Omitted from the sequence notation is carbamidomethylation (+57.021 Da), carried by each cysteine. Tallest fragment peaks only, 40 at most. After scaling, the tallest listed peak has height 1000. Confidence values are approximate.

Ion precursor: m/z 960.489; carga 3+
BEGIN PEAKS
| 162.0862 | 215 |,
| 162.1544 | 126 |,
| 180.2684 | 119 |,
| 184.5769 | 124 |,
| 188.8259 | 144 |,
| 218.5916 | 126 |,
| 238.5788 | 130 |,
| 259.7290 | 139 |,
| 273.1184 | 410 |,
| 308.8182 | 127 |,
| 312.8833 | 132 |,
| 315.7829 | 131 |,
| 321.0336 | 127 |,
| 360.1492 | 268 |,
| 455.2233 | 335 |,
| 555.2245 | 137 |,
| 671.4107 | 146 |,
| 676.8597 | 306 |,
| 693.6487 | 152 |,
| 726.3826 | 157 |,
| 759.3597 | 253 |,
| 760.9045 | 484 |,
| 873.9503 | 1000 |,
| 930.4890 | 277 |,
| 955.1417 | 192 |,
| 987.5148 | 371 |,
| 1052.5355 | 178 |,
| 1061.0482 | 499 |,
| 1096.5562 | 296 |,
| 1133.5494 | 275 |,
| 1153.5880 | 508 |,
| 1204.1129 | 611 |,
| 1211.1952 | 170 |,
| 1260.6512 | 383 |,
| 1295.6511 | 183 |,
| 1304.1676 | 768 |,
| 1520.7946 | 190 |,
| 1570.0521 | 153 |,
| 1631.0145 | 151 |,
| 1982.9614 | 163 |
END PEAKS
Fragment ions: no assignments
Assignment: none found
Observed mass: 2878.445 Da

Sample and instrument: Taxon: Homo sapiens. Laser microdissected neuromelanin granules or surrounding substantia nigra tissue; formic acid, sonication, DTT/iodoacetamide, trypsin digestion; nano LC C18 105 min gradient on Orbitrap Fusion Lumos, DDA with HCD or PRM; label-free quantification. Protease used: trypsin. MS2 spectra: HCD, acquired on Orbitrap Fusion Lumos.